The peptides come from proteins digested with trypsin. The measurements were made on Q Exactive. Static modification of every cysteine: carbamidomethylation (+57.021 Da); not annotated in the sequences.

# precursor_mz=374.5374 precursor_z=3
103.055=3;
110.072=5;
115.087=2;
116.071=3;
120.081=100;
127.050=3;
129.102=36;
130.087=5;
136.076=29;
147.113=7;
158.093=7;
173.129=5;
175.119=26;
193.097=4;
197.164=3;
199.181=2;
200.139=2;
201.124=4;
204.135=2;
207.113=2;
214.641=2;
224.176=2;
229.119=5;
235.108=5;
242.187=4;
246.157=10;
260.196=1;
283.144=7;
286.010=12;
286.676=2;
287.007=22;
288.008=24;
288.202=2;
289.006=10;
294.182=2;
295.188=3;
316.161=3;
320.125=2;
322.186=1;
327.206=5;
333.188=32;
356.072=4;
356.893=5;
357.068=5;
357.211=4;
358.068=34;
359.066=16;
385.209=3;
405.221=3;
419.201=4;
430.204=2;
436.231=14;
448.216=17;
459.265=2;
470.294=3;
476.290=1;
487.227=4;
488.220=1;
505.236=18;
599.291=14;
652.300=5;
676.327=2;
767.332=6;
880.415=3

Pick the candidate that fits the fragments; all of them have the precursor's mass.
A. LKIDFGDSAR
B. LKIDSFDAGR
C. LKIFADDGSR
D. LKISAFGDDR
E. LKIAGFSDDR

A; LKIDFGDSAR.

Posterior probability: 99%
Labelled peaks: 175.119 is y(1) | 246.157 is y(2) | 333.188 is y(3) | 448.216 is y(4) | 505.236 is y(5) | 652.300 is y(6) | 767.332 is y(7) | 880.415 is y(8) | 242.187 is b(2) | 470.294 is b(4) | 158.093 is y(1)-NH3 | 316.161 is y(3)-NH3 | 430.204 is y(4)-H2O | 487.227 is y(5)-H2O | 224.176 is b(2)-H2O | 201.124 is ID-CO internal | 229.119 is ID internal | 320.125 is DFG internal | 357.211 is KID internal | 120.081 is immonium F